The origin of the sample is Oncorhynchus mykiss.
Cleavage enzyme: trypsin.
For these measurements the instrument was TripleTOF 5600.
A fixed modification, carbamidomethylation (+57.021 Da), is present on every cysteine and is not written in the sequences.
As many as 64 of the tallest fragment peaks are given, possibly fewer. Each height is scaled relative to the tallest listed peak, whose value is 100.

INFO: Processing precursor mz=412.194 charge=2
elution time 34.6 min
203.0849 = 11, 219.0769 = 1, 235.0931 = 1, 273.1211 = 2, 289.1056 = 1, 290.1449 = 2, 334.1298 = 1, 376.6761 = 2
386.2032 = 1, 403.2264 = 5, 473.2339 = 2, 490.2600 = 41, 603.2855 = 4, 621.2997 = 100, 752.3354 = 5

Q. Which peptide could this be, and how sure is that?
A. AMMSLDR
Confidence: 99%
Alternative assignments: none

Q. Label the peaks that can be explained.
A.
ion	m/z
b_2	203.0849
internal MS	219.0769
y_2-NH3	273.1211
y_2	290.1449
b_3	334.1298
y_6 2+	376.6761
y_3-NH3	386.2032
y_3	403.2264
y_4-NH3	473.2339
y_4	490.2600
y_5-H2O	603.2855
y_5	621.2997
y_6	752.3354

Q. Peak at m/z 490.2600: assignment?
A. The signal at m/z 490.2600 corresponds to y_4, namely the last 4 residues (SLDR), charge 1+.

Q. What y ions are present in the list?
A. y2, y3, y4, y5 and y6.

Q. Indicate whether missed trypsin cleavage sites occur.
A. Missed cleavages: none.

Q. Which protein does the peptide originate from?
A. Profilin (PROF1, C1BHQ1), residues 52 to 58 (other genes whose proteins hold it: 1).